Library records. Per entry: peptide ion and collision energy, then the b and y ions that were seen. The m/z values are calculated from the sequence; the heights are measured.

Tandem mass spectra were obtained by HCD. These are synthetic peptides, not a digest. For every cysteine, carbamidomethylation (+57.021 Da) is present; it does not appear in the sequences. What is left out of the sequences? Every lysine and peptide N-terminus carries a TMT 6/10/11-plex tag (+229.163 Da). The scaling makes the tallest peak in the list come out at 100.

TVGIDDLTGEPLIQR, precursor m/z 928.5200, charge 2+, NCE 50
```
{"mz": 175.119, "i": 70} (y1)
{"mz": 303.178, "i": 15} (y2)
{"mz": 331.218, "i": 100} (b1)
{"mz": 416.262, "i": 8} (y3)
{"mz": 430.286, "i": 34} (b2)
{"mz": 487.308, "i": 59} (b3)
{"mz": 529.346, "i": 2} (y4)
{"mz": 600.392, "i": 16} (b4)
{"mz": 626.398, "i": 25} (y5)
{"mz": 715.419, "i": 21} (b5)
{"mz": 830.446, "i": 57} (b6)
{"mz": 943.530, "i": 4} (b7)
{"mz": 1026.594, "i": 3} (y9)
{"mz": 1101.599, "i": 2} (b9)
```

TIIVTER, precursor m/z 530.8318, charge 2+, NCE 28
```
{"mz": 175.119, "i": 100} (y1)
{"mz": 304.162, "i": 3} (y2)
{"mz": 331.218, "i": 18} (b1)
{"mz": 405.209, "i": 1} (y3)
{"mz": 444.302, "i": 11} (b2)
{"mz": 504.278, "i": 3} (y4)
{"mz": 557.386, "i": 15} (b3)
{"mz": 617.362, "i": 5} (y5)
{"mz": 656.454, "i": 14} (b4)
{"mz": 730.446, "i": 6} (y6)
{"mz": 757.502, "i": 7} (b5)
{"mz": 886.545, "i": 15} (b6)
```

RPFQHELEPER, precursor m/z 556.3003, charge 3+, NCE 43
```
{"mz": 175.119, "i": 100} (y1)
{"mz": 315.700, "i": 5} (b3++)
{"mz": 379.729, "i": 10} (b4++)
{"mz": 386.271, "i": 6} (b1)
{"mz": 401.214, "i": 69} (y3)
{"mz": 448.259, "i": 39} (b5++)
{"mz": 455.225, "i": 6} (y7++)
{"mz": 512.780, "i": 73} (b6++)
{"mz": 530.257, "i": 6} (y4)
{"mz": 569.322, "i": 20} (b7++)
{"mz": 630.393, "i": 13} (b3)
{"mz": 633.843, "i": 17} (b8++)
{"mz": 643.341, "i": 38} (y5)
{"mz": 758.451, "i": 13} (b4)
{"mz": 772.384, "i": 29} (y6)
{"mz": 909.442, "i": 13} (y7)
```

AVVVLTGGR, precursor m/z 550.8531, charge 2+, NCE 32
```
{"mz": 175.119, "i": 38} (y1)
{"mz": 232.140, "i": 3} (y2)
{"mz": 289.162, "i": 9} (y3)
{"mz": 301.207, "i": 68} (b1)
{"mz": 390.210, "i": 12} (y4)
{"mz": 400.276, "i": 59} (b2)
{"mz": 499.344, "i": 63} (b3)
{"mz": 503.294, "i": 20} (y5)
{"mz": 598.413, "i": 100} (b4)
{"mz": 602.362, "i": 36} (y6)
{"mz": 701.430, "i": 60} (y7)
{"mz": 711.497, "i": 68} (b5)
{"mz": 800.499, "i": 73} (y8)
{"mz": 812.544, "i": 33} (b6)
{"mz": 869.566, "i": 11} (b7)
{"mz": 926.587, "i": 23} (b8)
```

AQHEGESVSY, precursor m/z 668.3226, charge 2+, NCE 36
```
{"mz": 182.081, "i": 19} (y1)
{"mz": 269.113, "i": 22} (y2)
{"mz": 301.207, "i": 6} (b1)
{"mz": 376.698, "i": 71} (b5++)
{"mz": 429.266, "i": 43} (b2)
{"mz": 441.219, "i": 100} (b6++)
{"mz": 484.735, "i": 86} (b7++)
{"mz": 534.270, "i": 3} (b8++)
{"mz": 566.325, "i": 56} (b3)
{"mz": 577.786, "i": 6} (b9++)
{"mz": 695.367, "i": 29} (b4)
{"mz": 752.389, "i": 10} (b5)
{"mz": 881.431, "i": 25} (b6)
{"mz": 968.464, "i": 16} (b7)
{"mz": 1067.532, "i": 5} (b8)
```

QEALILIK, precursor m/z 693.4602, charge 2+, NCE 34
```
{"mz": 358.229, "i": 55} (b1)
{"mz": 376.276, "i": 100} (y1)
{"mz": 487.271, "i": 62} (b2)
{"mz": 489.360, "i": 57} (y2)
{"mz": 558.308, "i": 55} (b3)
{"mz": 602.444, "i": 83} (y3)
{"mz": 671.393, "i": 86} (b4)
{"mz": 715.528, "i": 53} (y4)
{"mz": 784.477, "i": 70} (b5)
{"mz": 828.612, "i": 25} (y5)
{"mz": 897.561, "i": 48} (b6)
{"mz": 899.649, "i": 28} (y6)
{"mz": 1010.645, "i": 26} (b7)
{"mz": 1028.692, "i": 22} (y7)
```

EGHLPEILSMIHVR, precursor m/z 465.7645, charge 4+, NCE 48
```
{"mz": 175.119, "i": 50} (y1)
{"mz": 206.127, "i": 15} (y3++)
{"mz": 274.187, "i": 27} (y2)
{"mz": 277.150, "i": 24} (b3++)
{"mz": 333.692, "i": 12} (b4++)
{"mz": 359.213, "i": 53} (b1)
{"mz": 411.246, "i": 39} (y3)
{"mz": 416.234, "i": 100} (b2)
{"mz": 446.740, "i": 17} (b6++)
{"mz": 524.330, "i": 17} (y4)
{"mz": 553.293, "i": 88} (b3)
{"mz": 655.371, "i": 9} (y5)
{"mz": 666.377, "i": 31} (b4)
{"mz": 742.403, "i": 23} (y6)
{"mz": 855.487, "i": 12} (y7)
{"mz": 892.473, "i": 2} (b6)
{"mz": 968.571, "i": 4} (y8)
{"mz": 1097.614, "i": 2} (y9)
```

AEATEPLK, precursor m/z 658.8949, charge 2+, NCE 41
```
{"mz": 301.207, "i": 24} (b1)
{"mz": 376.276, "i": 56} (y1)
{"mz": 430.250, "i": 50} (b2)
{"mz": 489.360, "i": 5} (y2)
{"mz": 501.287, "i": 26} (b3)
{"mz": 586.413, "i": 100} (y3)
{"mz": 602.335, "i": 35} (b4)
{"mz": 715.455, "i": 15} (y4)
{"mz": 731.377, "i": 58} (b5)
{"mz": 816.503, "i": 5} (y5)
{"mz": 828.430, "i": 5} (b6)
{"mz": 887.540, "i": 12} (y6)
{"mz": 941.514, "i": 11} (b7)
{"mz": 1016.583, "i": 10} (y7)
```

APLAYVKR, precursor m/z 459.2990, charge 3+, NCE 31
```
{"mz": 175.119, "i": 64} (y1)
{"mz": 266.692, "i": 3} (y2++)
{"mz": 301.207, "i": 48} (b1)
{"mz": 316.226, "i": 5} (y3++)
{"mz": 397.758, "i": 6} (y4++)
{"mz": 398.260, "i": 6} (b2)
{"mz": 489.819, "i": 2} (y6++)
{"mz": 511.344, "i": 31} (b3)
{"mz": 532.377, "i": 4} (y2)
{"mz": 538.345, "i": 100} (y7++)
{"mz": 582.381, "i": 64} (b4)
{"mz": 601.389, "i": 81} (b7++)
{"mz": 631.445, "i": 3} (y3)
{"mz": 745.445, "i": 33} (b5)
{"mz": 794.509, "i": 3} (y4)
{"mz": 844.513, "i": 5} (b6)
{"mz": 865.546, "i": 4} (y5)
```

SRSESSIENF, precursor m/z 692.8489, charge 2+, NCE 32
```
{"mz": 166.086, "i": 13} (y1)
{"mz": 280.129, "i": 18} (y2)
{"mz": 317.202, "i": 2} (b1)
{"mz": 388.709, "i": 4} (b5++)
{"mz": 409.172, "i": 3} (y3)
{"mz": 432.225, "i": 16} (b6++)
{"mz": 473.303, "i": 3} (b2)
{"mz": 488.767, "i": 20} (b7++)
{"mz": 553.288, "i": 100} (b8++)
{"mz": 610.309, "i": 91} (b9++)
{"mz": 689.378, "i": 7} (b4)
{"mz": 776.410, "i": 3} (b5)
{"mz": 863.442, "i": 15} (b6)
{"mz": 976.526, "i": 18} (b7)
{"mz": 1105.569, "i": 37} (b8)
{"mz": 1219.612, "i": 8} (b9)
```

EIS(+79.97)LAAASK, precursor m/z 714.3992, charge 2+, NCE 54
```
{"mz": 359.213, "i": 100} (b1)
{"mz": 376.276, "i": 16} (y1)
{"mz": 463.308, "i": 10} (y2)
{"mz": 472.297, "i": 14} (b2)
{"mz": 534.345, "i": 5} (y3)
{"mz": 605.382, "i": 3} (y4)
{"mz": 676.419, "i": 1} (y5)
```

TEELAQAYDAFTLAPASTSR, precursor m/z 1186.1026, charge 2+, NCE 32
```
{"mz": 175.119, "i": 20} (y1)
{"mz": 331.218, "i": 20} (b1)
{"mz": 460.260, "i": 40} (b2)
{"mz": 561.301, "i": 10} (y11++)
{"mz": 589.303, "i": 80} (b3)
{"mz": 618.321, "i": 100} (y6)
{"mz": 689.358, "i": 60} (y7)
{"mz": 702.387, "i": 70} (b4)
{"mz": 773.424, "i": 70} (b5)
{"mz": 802.442, "i": 20} (y8)
{"mz": 901.483, "i": 60} (b6)
{"mz": 903.489, "i": 20} (y9)
{"mz": 972.520, "i": 50} (b7)
{"mz": 1050.558, "i": 10} (y10)
{"mz": 1121.595, "i": 90} (y11)
{"mz": 1135.583, "i": 20} (b8)
{"mz": 1236.622, "i": 20} (y12)
{"mz": 1250.610, "i": 60} (b9)
{"mz": 1399.685, "i": 20} (y13)
{"mz": 1468.716, "i": 10} (b11)
{"mz": 1470.722, "i": 20} (y14)
{"mz": 1598.781, "i": 10} (y15)
{"mz": 1669.818, "i": 10} (y16)
```

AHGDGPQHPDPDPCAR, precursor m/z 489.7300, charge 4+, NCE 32
```
{"mz": 175.119, "i": 3} (y1)
{"mz": 219.637, "i": 25} (b2++)
{"mz": 246.156, "i": 2} (y2)
{"mz": 248.147, "i": 6} (b3++)
{"mz": 252.123, "i": 7} (y4++)
{"mz": 301.207, "i": 8} (b1)
{"mz": 305.661, "i": 22} (b4++)
{"mz": 334.172, "i": 10} (b5++)
{"mz": 343.840, "i": 5} (b8+++)
{"mz": 358.163, "i": 15} (y6++)
{"mz": 382.698, "i": 12} (b6++)
{"mz": 406.187, "i": 4} (y3)
{"mz": 414.534, "i": 49} (b10+++)
{"mz": 415.677, "i": 2} (y7++)
{"mz": 438.266, "i": 8} (b2)
{"mz": 446.727, "i": 28} (b7++)
{"mz": 464.203, "i": 8} (y8++)
{"mz": 485.227, "i": 15} (b12+++)
{"mz": 495.288, "i": 2} (b3)
{"mz": 503.239, "i": 100} (y4)
{"mz": 515.257, "i": 15} (b8++)
{"mz": 532.733, "i": 2} (y9++)
{"mz": 610.315, "i": 11} (b4)
{"mz": 618.266, "i": 4} (y5)
{"mz": 621.297, "i": 9} (b10++)
{"mz": 645.288, "i": 2} (y11++)
{"mz": 667.336, "i": 7} (b5)
{"mz": 673.799, "i": 5} (y12++)
{"mz": 715.319, "i": 54} (y6)
{"mz": 727.337, "i": 6} (b12++)
{"mz": 731.312, "i": 2} (y13++)
{"mz": 759.823, "i": 3} (y14++)
{"mz": 830.346, "i": 6} (y7)
{"mz": 892.447, "i": 24} (b7)
{"mz": 927.399, "i": 10} (y8)
```